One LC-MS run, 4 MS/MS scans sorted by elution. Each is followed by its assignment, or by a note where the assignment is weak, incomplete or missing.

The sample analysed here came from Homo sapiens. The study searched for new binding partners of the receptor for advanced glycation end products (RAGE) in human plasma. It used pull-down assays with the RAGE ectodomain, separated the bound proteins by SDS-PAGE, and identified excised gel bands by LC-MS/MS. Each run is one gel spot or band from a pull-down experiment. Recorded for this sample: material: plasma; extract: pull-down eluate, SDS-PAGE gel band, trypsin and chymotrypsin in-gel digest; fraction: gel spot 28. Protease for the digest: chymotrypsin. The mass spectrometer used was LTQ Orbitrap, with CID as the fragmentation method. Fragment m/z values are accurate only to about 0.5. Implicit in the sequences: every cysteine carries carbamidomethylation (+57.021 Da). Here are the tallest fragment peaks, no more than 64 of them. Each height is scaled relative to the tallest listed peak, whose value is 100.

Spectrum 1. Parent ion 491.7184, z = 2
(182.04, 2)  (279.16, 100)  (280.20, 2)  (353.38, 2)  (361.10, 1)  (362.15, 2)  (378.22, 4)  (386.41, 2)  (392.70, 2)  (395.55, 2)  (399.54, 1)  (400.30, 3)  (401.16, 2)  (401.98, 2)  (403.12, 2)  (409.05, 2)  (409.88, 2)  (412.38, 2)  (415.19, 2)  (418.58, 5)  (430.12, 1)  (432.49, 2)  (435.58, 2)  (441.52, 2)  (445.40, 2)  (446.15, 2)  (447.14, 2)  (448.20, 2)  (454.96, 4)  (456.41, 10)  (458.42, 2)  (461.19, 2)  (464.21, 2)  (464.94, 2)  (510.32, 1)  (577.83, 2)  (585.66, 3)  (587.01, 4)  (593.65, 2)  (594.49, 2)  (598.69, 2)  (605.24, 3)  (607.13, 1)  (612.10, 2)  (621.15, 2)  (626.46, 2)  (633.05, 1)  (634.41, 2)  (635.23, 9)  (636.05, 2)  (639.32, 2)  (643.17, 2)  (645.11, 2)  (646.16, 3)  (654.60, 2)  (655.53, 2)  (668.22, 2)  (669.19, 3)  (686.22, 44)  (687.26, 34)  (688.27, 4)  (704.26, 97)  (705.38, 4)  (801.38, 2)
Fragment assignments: 279.16: y2, 378.22: y3, 605.24: b6, 704.26: b7, 686.22: b7-H2O, 705.38: b7 M+1
Candidate: TCGANTVPY
Assignment confidence: 99%
Other contenders: n/a

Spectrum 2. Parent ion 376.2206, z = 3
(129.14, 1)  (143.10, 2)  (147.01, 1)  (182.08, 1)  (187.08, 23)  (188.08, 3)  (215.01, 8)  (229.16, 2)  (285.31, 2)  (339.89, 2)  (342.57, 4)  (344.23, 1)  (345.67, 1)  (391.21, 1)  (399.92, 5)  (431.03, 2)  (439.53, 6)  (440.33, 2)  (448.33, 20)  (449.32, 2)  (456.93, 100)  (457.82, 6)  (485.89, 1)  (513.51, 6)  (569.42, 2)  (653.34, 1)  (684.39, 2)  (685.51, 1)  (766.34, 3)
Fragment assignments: 215.01: b2, 456.93: b4, 187.08: a2, 457.82: b4 M+1
Candidate: TINQSLLQPL
Assignment confidence: 25%
Other contenders: n/a

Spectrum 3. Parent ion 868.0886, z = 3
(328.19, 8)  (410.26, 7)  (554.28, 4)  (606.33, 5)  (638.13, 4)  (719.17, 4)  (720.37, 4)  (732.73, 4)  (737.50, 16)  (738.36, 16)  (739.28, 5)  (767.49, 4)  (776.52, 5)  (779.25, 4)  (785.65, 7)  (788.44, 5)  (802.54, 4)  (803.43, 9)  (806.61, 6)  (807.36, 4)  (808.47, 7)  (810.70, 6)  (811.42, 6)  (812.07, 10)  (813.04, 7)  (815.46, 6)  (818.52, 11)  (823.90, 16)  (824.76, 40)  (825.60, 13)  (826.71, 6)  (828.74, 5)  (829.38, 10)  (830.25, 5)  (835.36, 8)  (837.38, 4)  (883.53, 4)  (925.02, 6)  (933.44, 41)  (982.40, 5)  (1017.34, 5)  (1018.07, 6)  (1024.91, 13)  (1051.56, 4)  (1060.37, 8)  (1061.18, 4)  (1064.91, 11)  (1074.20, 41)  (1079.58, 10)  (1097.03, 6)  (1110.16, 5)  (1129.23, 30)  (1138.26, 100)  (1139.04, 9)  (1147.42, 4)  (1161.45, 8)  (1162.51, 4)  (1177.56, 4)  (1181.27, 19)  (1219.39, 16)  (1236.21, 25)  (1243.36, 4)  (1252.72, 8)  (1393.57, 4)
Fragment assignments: none
Candidate: unidentified

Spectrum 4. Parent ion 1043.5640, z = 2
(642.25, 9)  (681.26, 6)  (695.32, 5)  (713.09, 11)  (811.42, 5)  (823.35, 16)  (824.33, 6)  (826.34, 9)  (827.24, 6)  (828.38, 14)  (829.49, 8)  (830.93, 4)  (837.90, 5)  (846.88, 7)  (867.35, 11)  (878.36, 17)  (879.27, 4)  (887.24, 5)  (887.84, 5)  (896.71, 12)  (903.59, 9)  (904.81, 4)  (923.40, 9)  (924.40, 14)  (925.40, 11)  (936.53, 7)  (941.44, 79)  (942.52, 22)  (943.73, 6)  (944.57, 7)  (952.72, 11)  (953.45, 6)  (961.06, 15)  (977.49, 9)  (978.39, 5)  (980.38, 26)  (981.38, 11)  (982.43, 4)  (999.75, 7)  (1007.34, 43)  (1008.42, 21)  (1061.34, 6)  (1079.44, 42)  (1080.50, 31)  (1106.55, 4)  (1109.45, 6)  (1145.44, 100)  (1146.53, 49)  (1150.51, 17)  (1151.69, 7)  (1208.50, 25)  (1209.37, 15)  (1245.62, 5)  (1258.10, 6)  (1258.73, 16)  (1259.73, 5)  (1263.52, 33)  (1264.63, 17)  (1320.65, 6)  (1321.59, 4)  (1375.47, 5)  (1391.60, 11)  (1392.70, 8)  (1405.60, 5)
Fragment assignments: 878.36: y8, 977.49: y9, 1145.44: y11, 1258.73: y12, 1405.60: y13, 681.26: b7, 828.38: b8, 941.44: b9, 1109.45: b11, 1208.50: b12, 811.42: b8-NH3, 923.40: b9-H2O, 924.40: b9-NH3, 829.49: b8 M+1, 879.27: y8 M+1, 942.52: b9 M+1, 978.39: y9 M+1, 1146.53: y11 M+1, 1209.37: b12 M+1, 1259.73: y12 M+1
Candidate: VLPNGSLFLPAVGIQDEGIF
Assignment confidence: 90%
Other contenders: n/a